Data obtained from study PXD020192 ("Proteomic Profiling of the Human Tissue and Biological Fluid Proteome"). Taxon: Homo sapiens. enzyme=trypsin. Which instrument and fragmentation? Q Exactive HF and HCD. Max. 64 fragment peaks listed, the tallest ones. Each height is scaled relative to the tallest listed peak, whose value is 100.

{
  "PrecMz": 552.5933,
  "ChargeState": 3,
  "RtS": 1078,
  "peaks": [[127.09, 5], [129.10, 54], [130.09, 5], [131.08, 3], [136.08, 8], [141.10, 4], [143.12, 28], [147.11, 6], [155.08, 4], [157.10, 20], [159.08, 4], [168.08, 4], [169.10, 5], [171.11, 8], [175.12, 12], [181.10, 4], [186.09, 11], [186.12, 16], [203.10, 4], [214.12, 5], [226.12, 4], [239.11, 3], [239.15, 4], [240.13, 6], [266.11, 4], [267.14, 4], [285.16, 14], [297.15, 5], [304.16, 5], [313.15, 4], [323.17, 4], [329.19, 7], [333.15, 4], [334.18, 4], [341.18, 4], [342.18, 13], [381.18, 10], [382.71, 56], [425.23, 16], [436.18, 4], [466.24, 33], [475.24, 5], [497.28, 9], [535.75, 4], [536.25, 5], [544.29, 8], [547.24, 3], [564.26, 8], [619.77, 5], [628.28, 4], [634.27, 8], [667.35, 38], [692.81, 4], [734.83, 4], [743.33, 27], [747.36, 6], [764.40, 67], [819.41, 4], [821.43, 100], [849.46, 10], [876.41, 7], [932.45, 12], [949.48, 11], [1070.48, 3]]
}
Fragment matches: 175.12 y1 | 304.16 y2 | 547.24 y4 | 634.27 y5 | 747.36 y6 | 876.41 y7 | 1070.48 y8 | 535.75 y8^2+ | 564.26 y9^2+ | 628.28 y10^2+ | 692.81 y11^2+ | 743.33 y12^2+ | 171.11 b2 | 619.77 y10-NH3^2+ | 734.83 y12-NH3^2+ | 143.12 a2 | 536.25 y8^2+ isotope
Best candidate: AVTEQGH(cam)ELSNEER
P(correct): 90%
Mods: carbamidomethylation on H7 | Formula: C66H106N22O28 | Calculated mass: 1654.7547 Da | Error: +2.0 ppm | Protein: 14-3-3 protein beta/alpha (YWHAB, P31946) | Taxon: Homo sapiens | Order not shown by the fragments: A1-V2, N11-E12